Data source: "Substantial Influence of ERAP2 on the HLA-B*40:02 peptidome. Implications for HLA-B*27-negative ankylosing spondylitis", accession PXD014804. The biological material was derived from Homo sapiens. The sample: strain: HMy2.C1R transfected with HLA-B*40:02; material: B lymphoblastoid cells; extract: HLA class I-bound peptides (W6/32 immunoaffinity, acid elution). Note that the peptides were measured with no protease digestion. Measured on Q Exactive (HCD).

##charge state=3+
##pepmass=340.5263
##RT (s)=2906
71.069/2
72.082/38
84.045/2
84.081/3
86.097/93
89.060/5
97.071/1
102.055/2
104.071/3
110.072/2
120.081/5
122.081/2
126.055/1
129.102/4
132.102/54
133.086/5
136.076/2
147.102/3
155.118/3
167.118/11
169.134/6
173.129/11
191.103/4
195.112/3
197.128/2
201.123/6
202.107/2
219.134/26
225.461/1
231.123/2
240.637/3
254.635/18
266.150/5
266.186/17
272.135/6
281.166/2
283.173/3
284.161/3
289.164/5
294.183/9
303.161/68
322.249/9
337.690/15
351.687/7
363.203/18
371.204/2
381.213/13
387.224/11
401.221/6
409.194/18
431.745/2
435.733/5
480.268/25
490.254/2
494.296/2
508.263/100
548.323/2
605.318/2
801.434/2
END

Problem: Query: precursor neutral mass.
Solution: The calculation (m/z − 1.00728) × 3 returns 1018.557 Da.

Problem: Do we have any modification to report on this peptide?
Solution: None.

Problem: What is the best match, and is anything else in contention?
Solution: {"RDHVPPVSL": "99%"}

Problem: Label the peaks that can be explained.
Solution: 132.102: y1 | 219.134: y2 | 272.135: b2 | 409.194: b3 | 508.263: b4 | 254.635: b4(2+) | 605.318: b5 | 303.161: b5(2+) | 351.687: b6(2+) | 801.434: b7 | 401.221: b7(2+) | 201.123: y2-H2O | 494.296: y5-H2O | 490.254: b4-H2O | 435.733: b8-H2O(2+) | 480.268: a4 | 167.118: internal PP-CO | 169.134: internal VP-CO | 195.112: internal PP | 197.128: internal VP | 266.150: internal PVS-H2O | 284.161: internal PVS | 294.183: internal VPP | 381.213: internal PPVS | 72.082: Imm-V | 86.097: Imm-L/I | 110.072: Imm-H

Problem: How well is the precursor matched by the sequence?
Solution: Calculation gives m/z 340.5259, hence an error of +1.1 ppm.

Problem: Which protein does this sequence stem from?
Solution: Large subunit GTPase 1 homolog (LSG1, Q9H089), residues 465 to 473.

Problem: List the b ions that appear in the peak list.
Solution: b2, b3, b4, b5, b6 and b7.